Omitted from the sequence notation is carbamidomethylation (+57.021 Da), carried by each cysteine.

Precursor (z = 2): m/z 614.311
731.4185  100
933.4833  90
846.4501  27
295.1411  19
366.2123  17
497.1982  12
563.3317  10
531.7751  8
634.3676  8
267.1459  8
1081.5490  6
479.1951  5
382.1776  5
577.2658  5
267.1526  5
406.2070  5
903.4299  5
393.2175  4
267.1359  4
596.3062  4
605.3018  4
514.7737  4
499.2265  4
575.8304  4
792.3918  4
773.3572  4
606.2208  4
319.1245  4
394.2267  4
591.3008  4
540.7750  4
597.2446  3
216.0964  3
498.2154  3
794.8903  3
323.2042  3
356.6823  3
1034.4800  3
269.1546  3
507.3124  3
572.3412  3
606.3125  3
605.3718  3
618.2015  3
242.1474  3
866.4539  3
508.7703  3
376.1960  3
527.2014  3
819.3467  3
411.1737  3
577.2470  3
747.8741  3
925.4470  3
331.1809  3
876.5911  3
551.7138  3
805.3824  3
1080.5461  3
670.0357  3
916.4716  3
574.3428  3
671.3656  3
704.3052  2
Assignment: FFSDPAGLFAR [high, 99%]
Modifications: none
Elemental formula: C59H82N14O15
Calculated monoisotopic mass: 1226.6084 Da
Intensity explained: 68%
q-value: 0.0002
Order not shown by the fragments: G7-L8, F9-R11
Fragment assignments:
731.4185  100 [y7]
933.4833  90 [y9]
846.4501  27 [y8]
295.1411  19 [b2]
366.2123  17 [y7^2]
497.1982  12 [b4]
563.3317  10 [y5]
531.7751  8 [y10-18^2]
634.3676  8 [y6]
267.1459  8 [a2]
1081.5490  6 [unknown]
479.1951  5 [b4-18]
382.1776  5 [b3]
577.2658  5 [unknown]
267.1526  5 [unknown]
406.2070  5 [unknown]
903.4299  5 [unknown]
393.2175  4 [y3]
267.1359  4 [unknown]
596.3062  4 [unknown]
605.3018  4 [precursor-18^2]
514.7737  4 [unknown]
499.2265  4 [unknown]
575.8304  4 [unknown]
792.3918  4 [unknown]
773.3572  4 [unknown]
606.2208  4 [unknown]
319.1245  4 [unknown]
394.2267  4 [unknown]
591.3008  4 [unknown]
540.7750  4 [y10^2]
597.2446  3 [unknown]
216.0964  3 [unknown]
498.2154  3 [unknown]
794.8903  3 [unknown]
323.2042  3 [unknown]
356.6823  3 [unknown]
1034.4800  3 [unknown]
269.1546  3 [unknown]
507.3124  3 [unknown]
572.3412  3 [unknown]
606.3125  3 [unknown]
605.3718  3 [unknown]
618.2015  3 [unknown]
242.1474  3 [internal AGL]
866.4539  3 [unknown]
508.7703  3 [unknown]
376.1960  3 [y3-17]
527.2014  3 [unknown]
819.3467  3 [unknown]
411.1737  3 [unknown]
577.2470  3 [unknown]
747.8741  3 [unknown]
925.4470  3 [unknown]
331.1809  3 [unknown]
876.5911  3 [unknown]
551.7138  3 [unknown]
805.3824  3 [unknown]
1080.5461  3 [y10]
670.0357  3 [unknown]
916.4716  3 [unknown]
574.3428  3 [unknown]
671.3656  3 [unknown]
704.3052  2 [b7-18]

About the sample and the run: The sample under study is from Candidatus Lokiarchaeum ossiferum. Experimental condition: material: formaldehyde-crosslinked cell lysate; treatment: anti-Lokiactin antibody pull-down; extract: immunoprecipitation, on-bead digest. Enzyme used for proteolysis: trypsin. MS/MS acquired on timsTOF HT.